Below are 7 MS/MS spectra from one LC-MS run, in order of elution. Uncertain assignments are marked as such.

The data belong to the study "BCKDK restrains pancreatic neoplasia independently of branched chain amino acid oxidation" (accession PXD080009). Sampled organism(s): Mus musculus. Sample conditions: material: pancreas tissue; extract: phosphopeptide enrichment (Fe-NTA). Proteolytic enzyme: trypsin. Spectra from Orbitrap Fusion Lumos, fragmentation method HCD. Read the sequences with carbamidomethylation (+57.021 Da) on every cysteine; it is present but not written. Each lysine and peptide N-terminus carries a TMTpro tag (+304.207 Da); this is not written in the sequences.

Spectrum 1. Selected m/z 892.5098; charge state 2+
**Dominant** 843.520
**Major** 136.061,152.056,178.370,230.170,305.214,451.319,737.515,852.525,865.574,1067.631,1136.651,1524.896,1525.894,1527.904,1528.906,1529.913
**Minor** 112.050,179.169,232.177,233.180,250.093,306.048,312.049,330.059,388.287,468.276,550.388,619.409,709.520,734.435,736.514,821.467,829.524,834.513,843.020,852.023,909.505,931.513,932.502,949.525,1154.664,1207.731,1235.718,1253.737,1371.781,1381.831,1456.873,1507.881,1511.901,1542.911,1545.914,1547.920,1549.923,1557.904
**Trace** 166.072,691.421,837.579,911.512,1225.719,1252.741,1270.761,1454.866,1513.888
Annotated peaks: 305.214 -> intact tag; 451.319 -> y1; 550.388 -> y2; 619.409 -> y3-H3PO4; 709.520 -> a1; 734.435 -> y4-H3PO4; 737.515 -> b1; 821.467 -> y5-H3PO4; 837.579 -> a2; 843.520 -> p-H3PO4 2+; 865.574 -> b2; 949.525 -> y6-H3PO4; 1067.631 -> b4; 1136.651 -> b5-H3PO4; 1235.718 -> b6-H3PO4
Hits:
- KQSDS(+79.97)VK	99%
Chemical formula: C56[13C]21H134N13[15N]6O25P | Explained intensity: 38% | Cleavages seen: 5 of 6 | From protein: Small EDRK-rich factor 2 (Serf2, P84102) | Protein's organism: Mus musculus | Measured neutral mass: 1783.005 Da

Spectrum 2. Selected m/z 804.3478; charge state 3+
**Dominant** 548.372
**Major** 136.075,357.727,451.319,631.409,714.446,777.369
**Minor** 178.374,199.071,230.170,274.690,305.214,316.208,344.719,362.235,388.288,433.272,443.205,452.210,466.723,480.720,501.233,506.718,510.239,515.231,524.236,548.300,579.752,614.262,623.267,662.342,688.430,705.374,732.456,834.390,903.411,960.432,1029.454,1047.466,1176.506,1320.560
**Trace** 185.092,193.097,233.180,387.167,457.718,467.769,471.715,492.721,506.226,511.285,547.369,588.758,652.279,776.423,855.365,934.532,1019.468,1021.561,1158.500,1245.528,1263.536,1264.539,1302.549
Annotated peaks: 136.075 -> imm(Y); 274.690 -> y2 2+; 305.214 -> intact tag; 316.208 -> y3-H3PO4 2+; 362.235 -> b1; 433.272 -> b2; 451.319 -> y1; 548.300 -> b3; 548.372 -> y2; 631.409 -> y3-H3PO4; 662.342 -> b4; 732.456 -> y4-H3PO4; 777.369 -> b5; 834.390 -> b6; 903.411 -> b7-H3PO4; 960.432 -> b8-H3PO4; 1047.466 -> b9-H3PO4; 1176.506 -> b10-H3PO4; 1263.536 -> b11-H3PO4; 1264.539 -> b11-H3PO4 M+1; 1320.560 -> b12-H3PO4
Hits:
- GADNDGS(+79.97)GSESGYTT(+79.97)PK	98%
Chemical formula: C81[13C]14H151N21[15N]4O43P2 | Explained intensity: 51% | Cleavages seen: 8 of 16 | From protein: FMR1-interacting protein NUFIP2 (Nufip2, Q5F2E7) | Protein's organism: Mus musculus | Measured neutral mass: 2410.022 Da

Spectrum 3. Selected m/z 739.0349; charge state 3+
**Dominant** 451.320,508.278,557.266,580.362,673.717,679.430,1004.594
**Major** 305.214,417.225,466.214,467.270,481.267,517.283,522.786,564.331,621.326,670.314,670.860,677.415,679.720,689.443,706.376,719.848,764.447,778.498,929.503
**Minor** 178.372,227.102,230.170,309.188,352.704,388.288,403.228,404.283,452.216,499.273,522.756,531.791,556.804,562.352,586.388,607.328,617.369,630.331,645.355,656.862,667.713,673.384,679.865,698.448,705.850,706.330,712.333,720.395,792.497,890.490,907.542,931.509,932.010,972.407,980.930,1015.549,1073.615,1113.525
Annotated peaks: 227.102 -> int PE; 305.214 -> intact tag; 309.188 -> b3-H3PO4 2+; 352.704 -> b4-H3PO4 2+; 417.225 -> b5-H3PO4 2+; 451.320 -> y1; 466.214 -> b5 2+; 522.756 -> b6 2+; 557.266 -> b7-H3PO4 2+; 562.352 -> y2-H2O; 580.362 -> y2; 617.369 -> b3-H3PO4; 670.314 -> b9-H3PO4 2+; 679.430 -> y3; 706.376 -> p-H3PO4 3+; 719.848 -> b10-H3PO4 2+; 778.498 -> y4; 907.542 -> y5; 1004.594 -> y6; 1073.615 -> y7-H3PO4; 1113.525 -> b7-H3PO4
Hits:
- RSS(+79.97)SELS(+79.97)PEVVEK	60%
- RS(+79.97)SSELS(+79.97)PEVVEK	30%
- RSSS(+79.97)ELS(+79.97)PEVVEK	5%
The site of the modification is ambiguous.
From protein: Serine/arginine repetitive matrix protein 2 (Srrm2, Q8BTI8) | Protein's organism: Mus musculus | Measured neutral mass: 2214.083 Da

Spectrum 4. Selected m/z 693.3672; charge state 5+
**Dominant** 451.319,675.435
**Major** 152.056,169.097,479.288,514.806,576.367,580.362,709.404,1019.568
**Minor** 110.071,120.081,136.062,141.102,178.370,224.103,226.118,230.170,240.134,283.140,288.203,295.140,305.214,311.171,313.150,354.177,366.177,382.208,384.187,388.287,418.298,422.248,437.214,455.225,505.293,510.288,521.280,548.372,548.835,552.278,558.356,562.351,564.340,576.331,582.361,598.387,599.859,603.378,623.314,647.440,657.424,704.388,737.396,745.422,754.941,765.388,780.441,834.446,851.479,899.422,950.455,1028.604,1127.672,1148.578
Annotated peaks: 141.102 -> int PA-CO; 169.097 -> int PA; 226.118 -> int PAG; 240.134 -> int AAP; 283.140 -> int PAGG; 305.214 -> intact tag; 311.171 -> int AAPA; 313.150 -> int APGS; 354.177 -> int PAGGA; 382.208 -> y4-NH3 2+; 384.187 -> int PGSAA; 418.298 -> b1; 451.319 -> y1; 455.225 -> int PAAGSA; 510.288 -> y7 2+; 548.372 -> a3; 558.356 -> b3-H2O; 562.351 -> y2-H2O; 576.367 -> b3; 580.362 -> y2; 647.440 -> a4; 657.424 -> b4-H2O; 675.435 -> b4; 709.404 -> y3; 737.396 -> y13 2+; 780.441 -> y4; 834.446 -> y5-NH3; 851.479 -> y5; 1019.568 -> y7; 1028.604 -> b9; 1127.672 -> b10
Hits:
- LASVPAGGAVAVS(+79.97)AAPGSAAPAAGSAPAAAEEK	75%
- LASVPAGGAVAVSAAPGS(+79.97)AAPAAGSAPAAAEEK	10%
The site of the modification is ambiguous.
Measured neutral mass: 3461.800 Da

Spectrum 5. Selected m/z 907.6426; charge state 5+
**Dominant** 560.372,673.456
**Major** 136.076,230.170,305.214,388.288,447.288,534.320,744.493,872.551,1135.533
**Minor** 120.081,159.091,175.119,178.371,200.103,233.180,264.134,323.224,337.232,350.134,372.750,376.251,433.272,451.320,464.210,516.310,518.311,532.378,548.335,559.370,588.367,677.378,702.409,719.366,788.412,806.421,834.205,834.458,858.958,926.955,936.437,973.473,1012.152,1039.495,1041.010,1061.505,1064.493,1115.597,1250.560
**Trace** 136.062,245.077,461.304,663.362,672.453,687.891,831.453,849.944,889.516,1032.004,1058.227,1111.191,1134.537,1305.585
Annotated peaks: 136.076 -> imm(Y); 175.119 -> y1; 200.103 -> int AQ; 245.077 -> int DE; 305.214 -> intact tag; 350.134 -> int YAD; 376.251 -> b1; 447.288 -> b2; 464.210 -> y4; 532.378 -> a3; 548.335 -> int DK; 560.372 -> b3; 663.362 -> int KDD; 673.456 -> b4; 744.493 -> b5; 872.551 -> b6; 936.437 -> y9; 973.473 -> y22 3+; 1064.493 -> y11; 1115.597 -> y16 2+; 1135.533 -> y12; 1250.560 -> y13
Hits:
- AALLAQYADVT(+79.97)DEEDEADKKDDAGASTANVSSDR	75%
- AALLAQY(+79.97)ADVTDEEDEADKKDDAGASTANVSSDR	10%
The site of the modification is ambiguous.
From protein: Coiled-coil domain-containing protein 43 (Ccdc43, Q9CR29) | Protein's organism: Mus musculus | Measured neutral mass: 4533.177 Da

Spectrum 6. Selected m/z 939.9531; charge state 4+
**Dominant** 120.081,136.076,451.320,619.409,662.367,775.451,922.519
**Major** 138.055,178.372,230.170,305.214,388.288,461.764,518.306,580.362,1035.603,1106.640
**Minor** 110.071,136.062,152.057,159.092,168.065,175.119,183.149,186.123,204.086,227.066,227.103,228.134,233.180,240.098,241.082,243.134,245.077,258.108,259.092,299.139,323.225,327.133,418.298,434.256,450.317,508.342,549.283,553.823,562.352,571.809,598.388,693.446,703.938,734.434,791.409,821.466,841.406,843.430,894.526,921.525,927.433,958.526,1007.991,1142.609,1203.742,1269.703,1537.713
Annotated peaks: 110.071 -> imm(H); 120.081 -> imm(F); 136.076 -> imm(Y); 228.134 -> int VQ; 240.098 -> int QE-H2O; 258.108 -> int QE; 299.139 -> int YY-CO; 305.214 -> intact tag; 327.133 -> int YY; 434.256 -> b1; 451.320 -> y1; 571.809 -> y8 2+; 619.409 -> y3; 662.367 -> b3; 734.434 -> y4; 775.451 -> b4; 821.466 -> y5; 894.526 -> a5; 922.519 -> b5; 958.526 -> y6; 1035.603 -> b6; 1106.640 -> b7; 1142.609 -> y8; 1269.703 -> b8
Hits:
- ELDLFLAYYVQEQDSGQSGS(+79.97)PSHSDPAK	35%
- ELDLFLAYYVQEQDS(+79.97)GQSGSPSHSDPAK	25%
- ELDLFLAYYVQEQDSGQS(+79.97)GSPSHSDPAK	20%
- ELDLFLAYY(+79.97)VQEQDSGQSGSPSHSDPAK	10%
The site of the modification is ambiguous.
Measured neutral mass: 3755.783 Da

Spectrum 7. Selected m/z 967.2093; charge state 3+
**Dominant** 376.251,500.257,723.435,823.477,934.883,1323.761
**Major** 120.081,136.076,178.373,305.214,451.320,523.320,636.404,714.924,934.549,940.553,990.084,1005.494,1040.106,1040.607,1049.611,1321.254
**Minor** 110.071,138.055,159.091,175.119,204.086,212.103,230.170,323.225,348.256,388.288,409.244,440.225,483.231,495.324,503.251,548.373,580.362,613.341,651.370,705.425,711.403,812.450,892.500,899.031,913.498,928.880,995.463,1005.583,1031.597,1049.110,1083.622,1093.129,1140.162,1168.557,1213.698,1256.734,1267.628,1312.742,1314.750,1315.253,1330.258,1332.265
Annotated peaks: 120.081 -> imm(F); 175.119 -> y1; 212.103 -> int PGG; 305.214 -> intact tag; 348.256 -> a1; 376.251 -> b1; 409.244 -> int PPTL; 483.231 -> y6-NH3; 495.324 -> a2; 500.257 -> y6; 523.320 -> b2; 613.341 -> y7; 636.404 -> b3; 651.370 -> int PPTLLE; 705.425 -> b4-H2O; 714.924 -> y15-H3PO4 2+; 723.435 -> b4; 823.477 -> y9; 892.500 -> y10-H3PO4; 899.031 -> b14 2+; 934.549 -> p-H3PO4 3+; 934.883 -> p-H3PO4 3+ M+1; 990.084 -> b16-H3PO4 2+; 1005.583 -> y11-H3PO4; 1040.106 -> y21-H3PO4 2+; 1040.607 -> y21-H3PO4 2+ M+1; 1083.622 -> y22-H3PO4 2+; 1140.162 -> y23-H3PO4 2+; 1213.698 -> y24-H3PO4 2+
Hits:
- AFLSPPTLLEGPLRLS(+79.97)PLLPGGGGR	90%
Chemical formula: C124[13C]7H217N32[15N]2O37P | Explained intensity: 61% | Cleavages seen: 9 of 24 | From protein: Melanoma inhibitory activity protein 2 (Mia2, Q91ZV0) | Protein's organism: Mus musculus | Measured neutral mass: 2898.606 Da